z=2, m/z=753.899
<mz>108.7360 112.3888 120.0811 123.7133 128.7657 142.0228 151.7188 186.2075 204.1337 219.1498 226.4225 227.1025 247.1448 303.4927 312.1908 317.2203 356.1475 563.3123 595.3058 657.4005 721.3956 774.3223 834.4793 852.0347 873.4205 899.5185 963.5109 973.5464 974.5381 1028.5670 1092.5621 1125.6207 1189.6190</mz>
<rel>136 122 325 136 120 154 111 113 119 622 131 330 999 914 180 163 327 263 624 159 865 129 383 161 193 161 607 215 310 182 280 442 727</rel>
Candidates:
#1 VFAPEEISAM(ox)VLGK (99%)
Elemental formula: C68H111N15O21S | Explained intensity: 71% | Bond coverage: 10 of 13 | Protein: Endoplasmic reticulum chaperone BiP (Hsc70-3, P29844) | Location: 139-152 | Protein's organism: Drosophila melanogaster | Neutral mass: 1505.783 Da | Residues whose order the peaks leave open: V1-F2, M10-V11, G13-K14
Identified fragments: 204.13 is y2; 317.22 is y3; 563.31 is y5; 721.40 is y7; 834.48 is y8; 963.51 is y9; 1092.56 is y10; 1189.62 is y11; 595.31 is y11²⁺; 247.14 is b2; 873.42 is b8; 899.52 is y9-CH4SO; 1028.57 is y10-CH4SO; 1125.62 is y11-CH4SO; 219.15 is a2; 227.10 is PE internal; 356.15 is PEE internal; 120.08 is imm. F

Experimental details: The biological material was derived from Drosophila melanogaster. Cells were separated with a subcellular protein fractionation kit with an adapted MNase step, then digested by iST with SP3. Peptides were run on nanoLC C18 with a 50-min gradient and DDA on a Q Exactive HF or Orbitrap Exploris 480. The sample: material: cultured cells; medium: Schneider's Drosophila medium; time: 48 h. The protein sample was treated with trypsin for digestion. Fragmentation: HCD; instrument: Q Exactive HF.